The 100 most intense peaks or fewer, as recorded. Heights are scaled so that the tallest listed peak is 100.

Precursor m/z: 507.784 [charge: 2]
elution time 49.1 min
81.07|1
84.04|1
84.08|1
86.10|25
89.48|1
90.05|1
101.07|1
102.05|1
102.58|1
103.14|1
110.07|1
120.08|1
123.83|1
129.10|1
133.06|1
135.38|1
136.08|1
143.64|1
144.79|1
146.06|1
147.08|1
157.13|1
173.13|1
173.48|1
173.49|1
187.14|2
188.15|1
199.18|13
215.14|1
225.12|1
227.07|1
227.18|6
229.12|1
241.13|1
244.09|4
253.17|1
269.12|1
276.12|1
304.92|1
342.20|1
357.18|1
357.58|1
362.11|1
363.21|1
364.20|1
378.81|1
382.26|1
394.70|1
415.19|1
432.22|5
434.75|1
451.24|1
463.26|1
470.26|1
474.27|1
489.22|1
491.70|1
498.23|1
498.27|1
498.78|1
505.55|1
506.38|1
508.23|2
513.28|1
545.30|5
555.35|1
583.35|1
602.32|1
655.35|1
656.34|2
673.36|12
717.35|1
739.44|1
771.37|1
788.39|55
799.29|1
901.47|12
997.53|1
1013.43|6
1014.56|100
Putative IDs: {"LLDQIREGA": "99%"}
Intensity explained: 88% | Cleavages seen: 8 of 8 | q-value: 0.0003 | Source protein: Actin nucleation-promoting factor WASL (WASL, O00401) | Location: 409-417 | Stretches of unproven order: none
Annotation: [(90.05, "y1"), (147.08, "y2"), (276.12, "y3"), (432.22, "y4"), (545.30, "y5"), (673.36, "y6"), (788.39, "y7"), (394.70, "y7++"), (901.47, "y8"), (451.24, "y8++"), (227.18, "b2"), (342.20, "b3"), (470.26, "b4"), (583.35, "b5"), (739.44, "b6"), (434.75, "b7++"), (463.26, "b8++"), (415.19, "y4-NH3"), (655.35, "y6-H2O"), (656.34, "y6-NH3"), (771.37, "y7-NH3"), (199.18, "a2"), (555.35, "a5"), (498.78, "precursor-H2O++"), (1014.56, "precursor"), (229.12, "internal LD"), (244.09, "internal DQ"), (357.18, "internal LDQ"), (513.28, "internal DQIR"), (84.04, "immonium E-H2O"), (86.10, "immonium L/I"), (101.07, "immonium Q"), (102.05, "immonium E")]

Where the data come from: The sample was sourced from Homo sapiens. The sample: run type: fraction series; strain: SK-N-MC expressing HLA-A*02:01; material: cells; health: Ewing sarcoma; treatment: untreated; extract: HLA class I peptides (bb7.2 immunoprecipitation); fraction: 5. Which protease was used? None; the peptides were measured undigested. Source instrument: Orbitrap Fusion.